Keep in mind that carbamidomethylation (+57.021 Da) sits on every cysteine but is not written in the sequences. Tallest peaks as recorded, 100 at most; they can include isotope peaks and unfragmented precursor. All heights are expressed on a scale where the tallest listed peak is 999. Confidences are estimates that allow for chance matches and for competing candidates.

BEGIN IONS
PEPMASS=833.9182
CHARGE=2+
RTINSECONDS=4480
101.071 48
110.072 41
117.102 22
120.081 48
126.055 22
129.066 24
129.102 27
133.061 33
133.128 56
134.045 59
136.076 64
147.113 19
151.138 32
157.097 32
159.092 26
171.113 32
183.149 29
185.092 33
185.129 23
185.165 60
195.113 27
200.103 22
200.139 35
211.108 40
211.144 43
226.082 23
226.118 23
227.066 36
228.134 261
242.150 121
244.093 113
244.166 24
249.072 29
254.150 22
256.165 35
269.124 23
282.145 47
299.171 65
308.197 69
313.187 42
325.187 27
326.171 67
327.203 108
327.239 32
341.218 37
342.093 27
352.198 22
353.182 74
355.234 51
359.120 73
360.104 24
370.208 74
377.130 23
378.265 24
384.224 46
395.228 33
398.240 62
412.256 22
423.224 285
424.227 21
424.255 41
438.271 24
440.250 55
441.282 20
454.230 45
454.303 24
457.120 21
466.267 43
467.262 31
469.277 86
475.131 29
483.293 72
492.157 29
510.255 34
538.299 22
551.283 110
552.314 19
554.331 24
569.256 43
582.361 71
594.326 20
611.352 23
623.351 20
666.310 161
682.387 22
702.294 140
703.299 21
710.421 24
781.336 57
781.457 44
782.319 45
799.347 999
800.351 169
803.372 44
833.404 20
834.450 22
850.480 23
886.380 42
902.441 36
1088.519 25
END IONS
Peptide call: VQVAALQASPPLDQDD
Probability correct: 0.99
PTMs: none
Precursor mass error: +0.5 ppm
Backbone bonds with an ion: 13 of 15
From protein: Tight junction protein 2 (TJP2, Q9UDY2)
Species: Homo sapiens
Residues the ladder does not order: V1-Q2, P11-L12
Annotated peaks: 799.347 is y_7, 423.224 is internal PPLD, 228.134 is b_2, 800.351 is y_7 M+1, 666.310 is internal PPLDQD, 702.294 is y_6, 242.150 is internal LQ, 244.093 is internal DQ, 551.283 is internal PPLDQ, 327.203 is b_3, 469.277 is b_5, 353.182 is internal ASPP, 370.208 is internal QVAA, 359.120 is y_3-H2O, 582.361 is b_6, 308.197 is internal PPL, 326.171 is internal PLD, 299.171 is internal QVA, 398.240 is b_4, 134.045 is y_1, 781.336 is y_7-H2O, 355.234 is internal VAAL, 101.071 is Q immonium, 282.145 is internal SPP, 384.224 is internal AALQ, 782.319 is y_7-NH3, 454.230 is internal PLDQ, 781.457 is b_8, 211.144 is internal PL, 569.256 is internal PLDQD, 886.380 is y_8, 313.187 is internal ALQ, 211.108 is b_2-NH3, 256.165 is internal AAL, 200.139 is a_2, 395.228 is internal SPPL, 185.092 is internal SP, 157.097 is internal SP-CO, 171.113 is internal VA, 183.149 is internal PL-CO, 249.072 is y_2, 475.131 is y_4-NH3, 492.157 is y_4, 195.113 is internal PP, 360.104 is y_3-NH3, 710.421 is b_7, 185.129 is internal AL, 850.480 is b_9-H2O, 377.130 is y_3, 200.103 is internal QA, 703.299 is y_6 M+1, 424.227 is internal PPLD M+1, 441.282 is a_5

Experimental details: The material is from Homo sapiens. Sample conditions: material: T lymphocyte nuclei; extract: TiO2 phosphopeptide enrichment; silac mix: resting vs IL-2 stimulated 5 min. The data were collected using HCD fragmentation.